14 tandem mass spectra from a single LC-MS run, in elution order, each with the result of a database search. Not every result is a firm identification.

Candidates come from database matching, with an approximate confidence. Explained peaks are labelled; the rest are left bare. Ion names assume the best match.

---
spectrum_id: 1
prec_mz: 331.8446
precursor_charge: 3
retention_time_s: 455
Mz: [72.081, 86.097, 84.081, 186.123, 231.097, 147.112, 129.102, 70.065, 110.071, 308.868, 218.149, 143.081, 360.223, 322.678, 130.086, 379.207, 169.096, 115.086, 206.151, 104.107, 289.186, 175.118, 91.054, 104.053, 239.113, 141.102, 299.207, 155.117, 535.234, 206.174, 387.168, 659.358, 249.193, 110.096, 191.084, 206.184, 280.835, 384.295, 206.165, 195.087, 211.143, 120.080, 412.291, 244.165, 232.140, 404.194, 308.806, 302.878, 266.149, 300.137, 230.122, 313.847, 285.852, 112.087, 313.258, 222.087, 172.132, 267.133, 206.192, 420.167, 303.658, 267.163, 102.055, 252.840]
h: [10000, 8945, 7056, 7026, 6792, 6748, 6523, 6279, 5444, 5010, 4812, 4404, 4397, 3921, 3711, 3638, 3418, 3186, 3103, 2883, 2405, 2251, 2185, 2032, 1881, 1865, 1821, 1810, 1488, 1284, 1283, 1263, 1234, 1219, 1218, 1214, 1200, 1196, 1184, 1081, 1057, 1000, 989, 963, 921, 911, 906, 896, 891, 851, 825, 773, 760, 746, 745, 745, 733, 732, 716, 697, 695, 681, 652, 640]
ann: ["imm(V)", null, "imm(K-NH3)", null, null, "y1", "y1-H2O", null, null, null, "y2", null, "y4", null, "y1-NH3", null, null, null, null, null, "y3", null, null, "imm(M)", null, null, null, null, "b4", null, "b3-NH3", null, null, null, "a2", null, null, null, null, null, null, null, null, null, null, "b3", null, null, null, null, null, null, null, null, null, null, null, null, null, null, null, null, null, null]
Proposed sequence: SMK[Carbamidomethyl]MVAAAK
P(correct): 70%
Alternatives: another sequence or form (30%)

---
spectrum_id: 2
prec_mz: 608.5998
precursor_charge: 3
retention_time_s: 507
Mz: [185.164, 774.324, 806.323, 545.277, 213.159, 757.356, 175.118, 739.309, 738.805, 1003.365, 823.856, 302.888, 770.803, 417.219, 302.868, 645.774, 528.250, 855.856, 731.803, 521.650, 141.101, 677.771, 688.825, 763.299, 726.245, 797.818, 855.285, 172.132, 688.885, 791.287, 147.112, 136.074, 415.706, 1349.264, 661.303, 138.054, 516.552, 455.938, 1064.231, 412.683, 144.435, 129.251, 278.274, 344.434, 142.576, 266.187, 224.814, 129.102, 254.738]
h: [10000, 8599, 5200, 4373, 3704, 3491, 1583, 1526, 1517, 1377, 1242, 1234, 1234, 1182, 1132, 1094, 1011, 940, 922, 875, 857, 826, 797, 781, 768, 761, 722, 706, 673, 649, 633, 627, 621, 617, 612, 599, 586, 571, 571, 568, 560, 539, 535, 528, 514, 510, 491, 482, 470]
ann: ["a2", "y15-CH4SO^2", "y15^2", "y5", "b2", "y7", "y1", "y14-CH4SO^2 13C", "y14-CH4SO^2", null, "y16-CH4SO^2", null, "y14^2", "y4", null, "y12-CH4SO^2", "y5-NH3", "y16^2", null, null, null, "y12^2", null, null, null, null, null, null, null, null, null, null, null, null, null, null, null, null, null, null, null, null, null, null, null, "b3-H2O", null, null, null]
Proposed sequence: LVAGEM[Oxidation]GQNEPDQGGQR and a sodium ion in place of a proton (+21.982 Da), position not fixed by the fragments
P(correct): 90%

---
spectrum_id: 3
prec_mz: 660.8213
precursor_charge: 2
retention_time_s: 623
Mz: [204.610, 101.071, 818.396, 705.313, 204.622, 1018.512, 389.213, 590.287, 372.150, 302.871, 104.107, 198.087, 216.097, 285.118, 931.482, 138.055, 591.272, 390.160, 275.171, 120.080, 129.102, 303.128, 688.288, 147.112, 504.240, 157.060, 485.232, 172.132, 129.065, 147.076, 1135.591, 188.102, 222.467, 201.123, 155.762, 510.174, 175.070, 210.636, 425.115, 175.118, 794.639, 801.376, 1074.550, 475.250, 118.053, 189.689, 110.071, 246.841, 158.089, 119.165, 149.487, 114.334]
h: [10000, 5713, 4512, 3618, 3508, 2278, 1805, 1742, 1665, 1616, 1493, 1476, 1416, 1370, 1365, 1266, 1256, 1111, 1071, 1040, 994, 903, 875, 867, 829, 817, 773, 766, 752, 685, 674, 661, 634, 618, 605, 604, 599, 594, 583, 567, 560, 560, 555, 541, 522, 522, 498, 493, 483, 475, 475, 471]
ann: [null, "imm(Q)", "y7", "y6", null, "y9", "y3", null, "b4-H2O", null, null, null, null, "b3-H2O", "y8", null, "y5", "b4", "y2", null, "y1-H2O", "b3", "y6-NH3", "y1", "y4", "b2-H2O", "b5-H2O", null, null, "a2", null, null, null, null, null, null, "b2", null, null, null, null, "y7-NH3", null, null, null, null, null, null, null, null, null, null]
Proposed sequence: SSQSLLNSS[Formyl]NQK
P(correct): 85%
Alternatives: SSQSLLNS[Formyl]SNQK (5%)
Positional isomers that this scan does not fully resolve.

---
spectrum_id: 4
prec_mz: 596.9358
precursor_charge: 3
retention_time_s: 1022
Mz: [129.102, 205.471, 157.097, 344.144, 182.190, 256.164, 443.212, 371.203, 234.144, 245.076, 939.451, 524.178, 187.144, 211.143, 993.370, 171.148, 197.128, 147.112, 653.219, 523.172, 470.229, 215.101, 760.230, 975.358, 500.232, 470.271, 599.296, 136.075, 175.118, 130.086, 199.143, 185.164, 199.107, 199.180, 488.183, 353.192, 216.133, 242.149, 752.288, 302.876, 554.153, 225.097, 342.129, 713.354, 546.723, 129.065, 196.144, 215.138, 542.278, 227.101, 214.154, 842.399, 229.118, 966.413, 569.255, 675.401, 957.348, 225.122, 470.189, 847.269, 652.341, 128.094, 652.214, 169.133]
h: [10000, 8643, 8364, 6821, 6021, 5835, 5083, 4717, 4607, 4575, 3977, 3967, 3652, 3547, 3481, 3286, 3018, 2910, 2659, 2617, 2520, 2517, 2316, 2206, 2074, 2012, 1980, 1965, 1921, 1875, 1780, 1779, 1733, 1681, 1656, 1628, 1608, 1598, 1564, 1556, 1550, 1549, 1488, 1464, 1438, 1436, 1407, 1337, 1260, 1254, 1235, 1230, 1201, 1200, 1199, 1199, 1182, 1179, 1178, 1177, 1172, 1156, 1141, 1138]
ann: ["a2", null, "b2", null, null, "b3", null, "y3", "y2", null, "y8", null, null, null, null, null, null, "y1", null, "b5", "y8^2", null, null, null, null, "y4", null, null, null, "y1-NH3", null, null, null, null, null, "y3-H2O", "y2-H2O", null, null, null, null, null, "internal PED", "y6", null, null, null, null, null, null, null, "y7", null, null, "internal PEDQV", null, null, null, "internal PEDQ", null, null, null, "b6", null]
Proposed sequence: VGVVDEVVPEDQVHSK with an iron(III) ion in place of three protons (+52.911 Da) (unlocalised)
P(correct): 90%

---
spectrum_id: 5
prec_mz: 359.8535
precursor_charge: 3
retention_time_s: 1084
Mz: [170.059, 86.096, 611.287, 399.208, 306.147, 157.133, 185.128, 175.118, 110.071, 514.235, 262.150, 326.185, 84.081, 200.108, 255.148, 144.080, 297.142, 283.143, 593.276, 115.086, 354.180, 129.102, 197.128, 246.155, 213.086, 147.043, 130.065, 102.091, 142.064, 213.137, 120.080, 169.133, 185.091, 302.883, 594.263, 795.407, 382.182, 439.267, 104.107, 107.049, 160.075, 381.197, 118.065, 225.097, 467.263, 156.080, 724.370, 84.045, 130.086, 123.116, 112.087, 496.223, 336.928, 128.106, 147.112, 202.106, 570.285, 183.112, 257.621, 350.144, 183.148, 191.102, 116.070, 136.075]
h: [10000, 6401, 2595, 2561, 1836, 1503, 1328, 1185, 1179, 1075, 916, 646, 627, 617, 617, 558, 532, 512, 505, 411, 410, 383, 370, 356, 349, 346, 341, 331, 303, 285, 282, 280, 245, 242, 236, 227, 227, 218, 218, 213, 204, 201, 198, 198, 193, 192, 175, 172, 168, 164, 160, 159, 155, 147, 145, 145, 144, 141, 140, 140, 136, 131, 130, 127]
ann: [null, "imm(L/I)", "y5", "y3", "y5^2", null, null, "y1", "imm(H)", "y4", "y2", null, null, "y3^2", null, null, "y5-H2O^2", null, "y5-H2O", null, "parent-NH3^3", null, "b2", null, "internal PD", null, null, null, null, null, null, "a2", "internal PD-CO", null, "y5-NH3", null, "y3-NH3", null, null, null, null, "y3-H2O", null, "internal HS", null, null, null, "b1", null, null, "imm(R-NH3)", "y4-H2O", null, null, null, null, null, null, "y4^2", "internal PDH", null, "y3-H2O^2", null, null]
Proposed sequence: [Delta:H(2)C(2)]-GIRNPDHSR
P(correct): 90%

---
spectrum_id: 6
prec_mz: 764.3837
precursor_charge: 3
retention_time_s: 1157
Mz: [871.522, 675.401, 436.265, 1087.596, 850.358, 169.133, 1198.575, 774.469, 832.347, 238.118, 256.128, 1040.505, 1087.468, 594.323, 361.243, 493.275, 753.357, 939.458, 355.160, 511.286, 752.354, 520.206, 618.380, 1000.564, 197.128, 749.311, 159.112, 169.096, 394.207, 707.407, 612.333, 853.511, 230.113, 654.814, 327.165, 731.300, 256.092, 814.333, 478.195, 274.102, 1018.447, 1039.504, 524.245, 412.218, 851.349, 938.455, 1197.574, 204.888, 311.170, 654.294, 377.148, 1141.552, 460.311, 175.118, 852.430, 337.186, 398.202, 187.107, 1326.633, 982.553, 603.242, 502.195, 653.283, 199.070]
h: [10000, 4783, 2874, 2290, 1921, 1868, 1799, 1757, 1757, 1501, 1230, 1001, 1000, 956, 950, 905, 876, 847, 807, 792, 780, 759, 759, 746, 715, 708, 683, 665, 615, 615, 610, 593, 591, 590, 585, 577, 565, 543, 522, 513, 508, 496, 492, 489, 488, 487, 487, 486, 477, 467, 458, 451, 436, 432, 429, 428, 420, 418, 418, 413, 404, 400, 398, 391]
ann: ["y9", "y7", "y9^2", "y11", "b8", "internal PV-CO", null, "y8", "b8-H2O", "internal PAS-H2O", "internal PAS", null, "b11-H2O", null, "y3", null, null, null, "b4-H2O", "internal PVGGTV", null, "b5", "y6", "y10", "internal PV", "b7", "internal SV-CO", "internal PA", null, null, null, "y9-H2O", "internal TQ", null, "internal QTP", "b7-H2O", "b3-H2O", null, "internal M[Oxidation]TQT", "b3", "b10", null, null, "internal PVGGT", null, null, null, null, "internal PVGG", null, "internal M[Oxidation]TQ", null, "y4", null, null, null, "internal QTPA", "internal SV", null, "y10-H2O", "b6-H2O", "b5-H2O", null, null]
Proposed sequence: ADSVM[Oxidation]TQTPASVSEPVGGTVTIK
P(correct): 75%
Alternatives: another sequence or form (25%)

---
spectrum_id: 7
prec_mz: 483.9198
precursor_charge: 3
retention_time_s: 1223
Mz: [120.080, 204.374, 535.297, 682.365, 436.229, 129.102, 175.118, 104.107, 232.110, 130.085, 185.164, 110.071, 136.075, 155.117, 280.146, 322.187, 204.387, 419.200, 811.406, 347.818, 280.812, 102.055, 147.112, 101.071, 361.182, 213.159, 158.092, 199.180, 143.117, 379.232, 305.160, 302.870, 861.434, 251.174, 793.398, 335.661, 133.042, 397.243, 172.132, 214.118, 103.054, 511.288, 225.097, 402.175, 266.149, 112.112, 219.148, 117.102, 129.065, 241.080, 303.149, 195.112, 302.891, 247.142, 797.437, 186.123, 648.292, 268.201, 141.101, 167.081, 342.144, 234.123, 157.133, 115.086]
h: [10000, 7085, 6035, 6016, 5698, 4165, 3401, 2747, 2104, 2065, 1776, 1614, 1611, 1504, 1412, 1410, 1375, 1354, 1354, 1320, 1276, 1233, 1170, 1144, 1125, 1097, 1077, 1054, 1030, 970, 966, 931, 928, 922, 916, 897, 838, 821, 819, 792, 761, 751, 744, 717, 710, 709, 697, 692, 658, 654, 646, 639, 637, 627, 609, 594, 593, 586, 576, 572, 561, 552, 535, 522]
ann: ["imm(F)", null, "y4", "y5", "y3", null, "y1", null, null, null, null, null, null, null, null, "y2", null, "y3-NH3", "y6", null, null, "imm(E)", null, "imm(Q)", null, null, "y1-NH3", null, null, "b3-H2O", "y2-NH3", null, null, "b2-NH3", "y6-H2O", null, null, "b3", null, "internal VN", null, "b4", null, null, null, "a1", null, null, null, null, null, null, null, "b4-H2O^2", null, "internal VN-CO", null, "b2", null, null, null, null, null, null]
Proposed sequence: [Delta:H(2)C(2)]-LKENQEFVNFR
P(correct): 85%
Alternatives: another sequence or form (15%)

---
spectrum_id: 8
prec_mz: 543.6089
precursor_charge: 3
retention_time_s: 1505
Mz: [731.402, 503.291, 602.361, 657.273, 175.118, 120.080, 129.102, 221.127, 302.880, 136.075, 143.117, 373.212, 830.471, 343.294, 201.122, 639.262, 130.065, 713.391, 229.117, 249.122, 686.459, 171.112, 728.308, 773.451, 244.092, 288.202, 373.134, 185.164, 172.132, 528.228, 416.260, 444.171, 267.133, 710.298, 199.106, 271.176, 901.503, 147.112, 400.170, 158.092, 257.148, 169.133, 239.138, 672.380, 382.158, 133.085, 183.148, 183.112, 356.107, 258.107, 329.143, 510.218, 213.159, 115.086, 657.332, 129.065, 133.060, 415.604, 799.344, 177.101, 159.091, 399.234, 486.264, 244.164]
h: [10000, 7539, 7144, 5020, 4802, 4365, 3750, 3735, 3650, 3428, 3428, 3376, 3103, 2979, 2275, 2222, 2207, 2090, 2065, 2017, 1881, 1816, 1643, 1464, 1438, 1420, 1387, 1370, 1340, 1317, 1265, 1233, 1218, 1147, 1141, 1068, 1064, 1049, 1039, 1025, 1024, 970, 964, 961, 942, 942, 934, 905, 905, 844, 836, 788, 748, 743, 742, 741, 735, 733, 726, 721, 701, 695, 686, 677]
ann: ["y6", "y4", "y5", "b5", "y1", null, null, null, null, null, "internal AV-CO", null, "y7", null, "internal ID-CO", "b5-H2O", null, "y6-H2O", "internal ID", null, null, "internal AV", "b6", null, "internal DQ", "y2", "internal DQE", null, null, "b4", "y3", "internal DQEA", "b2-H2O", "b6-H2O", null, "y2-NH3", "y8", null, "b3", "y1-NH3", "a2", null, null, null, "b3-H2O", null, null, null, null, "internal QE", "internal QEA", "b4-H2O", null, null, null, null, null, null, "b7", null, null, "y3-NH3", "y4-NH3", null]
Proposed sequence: [Acetyl]-EIDQEAAVEVSQLR
P(correct): 80%
Alternatives: another sequence or form (20%)

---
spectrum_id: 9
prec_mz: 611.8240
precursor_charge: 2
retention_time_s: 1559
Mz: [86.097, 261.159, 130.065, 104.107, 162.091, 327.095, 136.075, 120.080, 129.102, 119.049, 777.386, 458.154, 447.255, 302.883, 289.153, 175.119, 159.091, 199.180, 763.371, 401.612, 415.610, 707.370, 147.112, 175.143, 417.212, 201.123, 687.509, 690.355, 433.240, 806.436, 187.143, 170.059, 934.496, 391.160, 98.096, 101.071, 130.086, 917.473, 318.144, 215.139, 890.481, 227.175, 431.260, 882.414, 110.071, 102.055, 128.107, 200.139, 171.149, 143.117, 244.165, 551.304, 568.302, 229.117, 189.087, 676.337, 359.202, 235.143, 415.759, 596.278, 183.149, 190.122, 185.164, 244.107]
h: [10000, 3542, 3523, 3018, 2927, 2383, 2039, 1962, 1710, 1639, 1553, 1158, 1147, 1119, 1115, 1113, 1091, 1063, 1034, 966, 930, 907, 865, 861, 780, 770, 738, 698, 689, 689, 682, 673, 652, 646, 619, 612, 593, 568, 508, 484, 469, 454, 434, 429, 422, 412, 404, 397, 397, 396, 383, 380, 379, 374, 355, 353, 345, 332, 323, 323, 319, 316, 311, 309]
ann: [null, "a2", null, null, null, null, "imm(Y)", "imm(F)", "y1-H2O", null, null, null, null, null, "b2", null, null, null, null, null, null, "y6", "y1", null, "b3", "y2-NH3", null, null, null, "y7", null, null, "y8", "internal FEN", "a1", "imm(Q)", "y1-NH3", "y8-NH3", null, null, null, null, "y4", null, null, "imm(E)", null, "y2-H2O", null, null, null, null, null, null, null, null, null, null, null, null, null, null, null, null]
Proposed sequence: [Delta:H(2)C(2)]-VYQVFENVAK
P(correct): 70%
Alternatives: another sequence or form (30%)

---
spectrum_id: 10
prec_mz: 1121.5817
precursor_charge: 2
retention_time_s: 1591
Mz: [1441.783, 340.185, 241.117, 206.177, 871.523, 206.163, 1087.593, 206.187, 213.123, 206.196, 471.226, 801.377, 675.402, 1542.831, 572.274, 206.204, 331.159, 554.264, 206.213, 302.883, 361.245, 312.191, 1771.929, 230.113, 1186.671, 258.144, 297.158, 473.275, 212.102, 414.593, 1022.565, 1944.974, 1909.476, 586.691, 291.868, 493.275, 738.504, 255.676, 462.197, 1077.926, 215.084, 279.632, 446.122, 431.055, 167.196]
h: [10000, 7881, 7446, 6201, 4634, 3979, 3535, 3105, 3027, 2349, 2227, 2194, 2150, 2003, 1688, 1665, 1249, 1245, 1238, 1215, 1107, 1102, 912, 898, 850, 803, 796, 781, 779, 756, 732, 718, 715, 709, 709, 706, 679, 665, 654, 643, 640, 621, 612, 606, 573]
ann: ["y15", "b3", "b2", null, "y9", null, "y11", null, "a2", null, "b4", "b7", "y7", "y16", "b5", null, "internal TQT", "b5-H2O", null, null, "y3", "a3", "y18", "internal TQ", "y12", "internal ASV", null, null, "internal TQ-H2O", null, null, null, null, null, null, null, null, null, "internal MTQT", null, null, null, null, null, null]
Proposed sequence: [Delta:H(2)C(2)]-DVVMTQTPASVSEPVGGTVTIK
P(correct): 90%

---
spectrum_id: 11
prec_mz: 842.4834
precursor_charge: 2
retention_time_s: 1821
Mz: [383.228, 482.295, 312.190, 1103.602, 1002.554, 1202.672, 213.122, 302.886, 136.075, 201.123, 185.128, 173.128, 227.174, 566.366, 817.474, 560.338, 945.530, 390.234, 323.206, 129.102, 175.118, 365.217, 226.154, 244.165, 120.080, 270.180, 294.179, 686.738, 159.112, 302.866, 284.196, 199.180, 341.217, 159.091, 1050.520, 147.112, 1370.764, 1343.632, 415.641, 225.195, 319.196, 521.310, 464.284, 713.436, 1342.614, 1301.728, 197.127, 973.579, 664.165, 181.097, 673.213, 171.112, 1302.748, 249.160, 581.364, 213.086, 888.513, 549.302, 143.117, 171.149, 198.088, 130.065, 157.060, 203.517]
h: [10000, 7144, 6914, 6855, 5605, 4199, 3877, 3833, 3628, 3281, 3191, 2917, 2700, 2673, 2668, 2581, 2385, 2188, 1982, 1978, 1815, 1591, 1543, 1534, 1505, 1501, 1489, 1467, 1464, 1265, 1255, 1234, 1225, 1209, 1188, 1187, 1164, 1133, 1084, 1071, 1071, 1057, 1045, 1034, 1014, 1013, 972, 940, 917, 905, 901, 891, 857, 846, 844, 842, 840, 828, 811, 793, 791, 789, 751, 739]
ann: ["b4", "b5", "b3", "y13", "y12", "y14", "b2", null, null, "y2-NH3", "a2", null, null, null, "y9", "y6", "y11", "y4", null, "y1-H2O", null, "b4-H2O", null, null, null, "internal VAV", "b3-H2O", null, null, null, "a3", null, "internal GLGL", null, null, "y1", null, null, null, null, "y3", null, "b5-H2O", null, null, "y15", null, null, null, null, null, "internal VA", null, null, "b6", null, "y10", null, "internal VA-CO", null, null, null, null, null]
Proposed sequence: [Acetyl]-GLVAVVTGGASGLGLATAK
P(correct): 75%
Alternatives: another sequence or form (25%)

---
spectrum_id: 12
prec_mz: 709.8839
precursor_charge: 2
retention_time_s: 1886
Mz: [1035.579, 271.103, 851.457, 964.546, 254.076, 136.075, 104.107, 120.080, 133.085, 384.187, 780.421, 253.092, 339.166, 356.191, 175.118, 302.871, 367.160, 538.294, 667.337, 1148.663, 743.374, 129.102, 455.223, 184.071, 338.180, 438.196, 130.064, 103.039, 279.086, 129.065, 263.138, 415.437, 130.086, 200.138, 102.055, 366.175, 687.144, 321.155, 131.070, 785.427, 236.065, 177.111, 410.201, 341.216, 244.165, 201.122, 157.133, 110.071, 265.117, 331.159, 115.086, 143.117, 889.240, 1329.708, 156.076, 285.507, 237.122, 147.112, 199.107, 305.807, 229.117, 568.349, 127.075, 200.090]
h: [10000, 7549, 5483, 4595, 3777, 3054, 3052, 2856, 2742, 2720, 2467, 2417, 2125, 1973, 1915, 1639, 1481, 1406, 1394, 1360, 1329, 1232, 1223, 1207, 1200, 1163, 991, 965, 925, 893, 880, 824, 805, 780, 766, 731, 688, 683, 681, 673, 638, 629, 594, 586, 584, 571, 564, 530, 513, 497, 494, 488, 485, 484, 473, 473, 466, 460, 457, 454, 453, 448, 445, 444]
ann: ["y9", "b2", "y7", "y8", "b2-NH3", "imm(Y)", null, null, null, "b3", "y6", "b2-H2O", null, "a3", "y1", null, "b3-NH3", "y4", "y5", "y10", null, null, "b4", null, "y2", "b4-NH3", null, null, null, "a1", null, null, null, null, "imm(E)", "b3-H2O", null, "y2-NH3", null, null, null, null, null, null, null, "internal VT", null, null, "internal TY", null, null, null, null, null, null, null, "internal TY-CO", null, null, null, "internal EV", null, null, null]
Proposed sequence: [Acetyl]-NNIALALEVTYR
P(correct): 40%
Alternatives: another sequence or form (60%)

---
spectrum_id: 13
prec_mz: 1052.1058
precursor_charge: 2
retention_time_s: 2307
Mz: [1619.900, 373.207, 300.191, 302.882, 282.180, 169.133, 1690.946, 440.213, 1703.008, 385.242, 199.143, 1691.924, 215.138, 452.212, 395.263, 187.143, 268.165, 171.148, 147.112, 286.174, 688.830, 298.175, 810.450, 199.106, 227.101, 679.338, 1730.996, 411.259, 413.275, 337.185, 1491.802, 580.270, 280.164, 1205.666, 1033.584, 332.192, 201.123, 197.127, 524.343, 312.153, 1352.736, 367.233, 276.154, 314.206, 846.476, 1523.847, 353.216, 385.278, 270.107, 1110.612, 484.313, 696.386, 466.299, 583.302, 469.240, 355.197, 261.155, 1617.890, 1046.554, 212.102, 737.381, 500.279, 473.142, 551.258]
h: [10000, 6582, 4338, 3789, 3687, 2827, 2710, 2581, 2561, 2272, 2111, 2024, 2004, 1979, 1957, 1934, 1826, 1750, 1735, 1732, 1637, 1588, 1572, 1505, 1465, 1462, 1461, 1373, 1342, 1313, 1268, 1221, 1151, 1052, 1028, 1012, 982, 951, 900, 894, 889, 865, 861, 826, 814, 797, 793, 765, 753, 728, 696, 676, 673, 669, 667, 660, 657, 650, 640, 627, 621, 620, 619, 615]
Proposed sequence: no peptide assigned

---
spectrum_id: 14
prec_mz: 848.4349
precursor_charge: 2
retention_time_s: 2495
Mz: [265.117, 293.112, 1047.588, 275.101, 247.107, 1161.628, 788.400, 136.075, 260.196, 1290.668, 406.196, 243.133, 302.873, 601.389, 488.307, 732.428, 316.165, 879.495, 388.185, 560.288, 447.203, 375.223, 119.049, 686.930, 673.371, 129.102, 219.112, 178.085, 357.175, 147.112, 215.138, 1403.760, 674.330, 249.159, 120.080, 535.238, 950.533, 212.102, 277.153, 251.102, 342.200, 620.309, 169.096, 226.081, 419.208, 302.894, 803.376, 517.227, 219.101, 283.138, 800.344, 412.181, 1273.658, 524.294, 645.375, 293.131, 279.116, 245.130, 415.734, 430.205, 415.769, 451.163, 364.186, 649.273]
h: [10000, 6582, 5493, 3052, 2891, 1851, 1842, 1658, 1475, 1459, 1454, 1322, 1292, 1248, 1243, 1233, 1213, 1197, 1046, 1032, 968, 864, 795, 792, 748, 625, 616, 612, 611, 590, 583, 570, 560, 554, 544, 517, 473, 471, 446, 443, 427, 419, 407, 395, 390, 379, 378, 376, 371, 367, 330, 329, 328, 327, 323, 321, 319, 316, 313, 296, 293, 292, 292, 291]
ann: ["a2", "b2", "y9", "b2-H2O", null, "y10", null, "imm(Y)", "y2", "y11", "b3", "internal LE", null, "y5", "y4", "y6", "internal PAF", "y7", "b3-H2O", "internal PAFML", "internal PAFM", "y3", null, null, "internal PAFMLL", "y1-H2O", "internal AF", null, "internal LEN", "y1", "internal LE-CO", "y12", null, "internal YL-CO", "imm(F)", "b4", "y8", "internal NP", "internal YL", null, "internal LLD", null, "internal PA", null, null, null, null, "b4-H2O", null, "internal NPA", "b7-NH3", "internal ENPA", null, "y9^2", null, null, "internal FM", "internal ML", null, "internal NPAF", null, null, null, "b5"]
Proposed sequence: [Acetyl]-SYLENPAFMLLDLK
P(correct): 75%
Alternatives: another sequence or form (25%)

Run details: The sample material stems from Mus musculus. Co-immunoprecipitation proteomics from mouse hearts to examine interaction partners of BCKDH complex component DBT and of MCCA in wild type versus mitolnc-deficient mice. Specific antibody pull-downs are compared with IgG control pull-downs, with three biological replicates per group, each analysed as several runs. Recorded for this sample: treatment: anti-DBT antibody pull-down. The peptides come from proteins digested with trypsin. The instrument was Q Exactive, and the fragmentation method was HCD.